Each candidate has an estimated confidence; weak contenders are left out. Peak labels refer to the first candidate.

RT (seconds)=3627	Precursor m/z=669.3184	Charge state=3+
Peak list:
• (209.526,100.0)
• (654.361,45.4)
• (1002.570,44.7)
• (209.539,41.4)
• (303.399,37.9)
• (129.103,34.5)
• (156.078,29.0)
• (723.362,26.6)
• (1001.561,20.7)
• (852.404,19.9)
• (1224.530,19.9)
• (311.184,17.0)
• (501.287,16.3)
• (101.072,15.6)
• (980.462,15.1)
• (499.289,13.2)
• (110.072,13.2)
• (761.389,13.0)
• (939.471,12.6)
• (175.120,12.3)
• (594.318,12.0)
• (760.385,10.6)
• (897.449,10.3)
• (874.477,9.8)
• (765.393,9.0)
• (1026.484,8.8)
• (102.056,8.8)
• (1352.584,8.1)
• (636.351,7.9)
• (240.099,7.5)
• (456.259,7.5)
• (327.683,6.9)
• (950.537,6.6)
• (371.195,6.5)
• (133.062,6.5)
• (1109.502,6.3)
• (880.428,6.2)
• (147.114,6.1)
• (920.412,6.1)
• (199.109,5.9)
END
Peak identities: y1 at 156.078, y4 at 456.259, y6 at 654.361, y6++ at 327.683, y8 at 897.449, y9 at 1026.484, b3 at 311.184, b5 at 594.318, b6 at 723.362, b7 at 852.404, b8 at 980.462, b9 at 1109.502, b10 at 1224.530, b11 at 1352.584, y6-H2O at 636.351, y7-NH3 at 765.393, y8-NH3 at 880.428, internal-PTTA at 371.195, internal-PTTAK at 499.289, immonium Q at 101.072, immonium E at 102.056, immonium H at 110.072
Putative IDs:
- GPRPWEEQEDQPTTAKH	99%
Modified residues: none | Calculated monoisotopic mass: 2004.9290 Da | Error: +2.2 ppm | Intensity explained: 44% | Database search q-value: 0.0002 | Measured neutral mass: 2004.933 Da | Stretches of unproven order: G1-R3, P4-W5, P12-T13, T14-K16

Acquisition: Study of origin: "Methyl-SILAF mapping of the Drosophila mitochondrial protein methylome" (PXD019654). The analysed material came from Drosophila melanogaster. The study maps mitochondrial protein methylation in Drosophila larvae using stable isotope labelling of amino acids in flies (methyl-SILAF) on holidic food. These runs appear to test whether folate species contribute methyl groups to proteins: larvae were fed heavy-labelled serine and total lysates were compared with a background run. Protein cleavage by trypsin. Tandem mass spectra were obtained by HCD.